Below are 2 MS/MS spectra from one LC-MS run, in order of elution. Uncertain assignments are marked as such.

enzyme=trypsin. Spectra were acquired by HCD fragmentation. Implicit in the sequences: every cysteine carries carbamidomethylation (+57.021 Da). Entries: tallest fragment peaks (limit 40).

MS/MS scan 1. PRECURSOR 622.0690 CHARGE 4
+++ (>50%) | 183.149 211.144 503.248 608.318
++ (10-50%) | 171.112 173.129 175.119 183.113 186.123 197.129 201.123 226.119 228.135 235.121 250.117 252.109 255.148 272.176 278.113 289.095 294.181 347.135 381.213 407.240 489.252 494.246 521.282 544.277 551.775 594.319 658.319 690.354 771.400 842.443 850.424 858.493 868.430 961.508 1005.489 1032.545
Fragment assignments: none made
What it could be: not identified

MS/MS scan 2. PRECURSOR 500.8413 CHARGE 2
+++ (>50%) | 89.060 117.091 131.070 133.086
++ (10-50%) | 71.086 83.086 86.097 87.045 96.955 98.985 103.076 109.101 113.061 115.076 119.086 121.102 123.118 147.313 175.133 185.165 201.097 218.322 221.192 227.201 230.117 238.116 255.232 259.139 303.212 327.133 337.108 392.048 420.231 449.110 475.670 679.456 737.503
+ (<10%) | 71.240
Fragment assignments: none made
What it could be: no confident match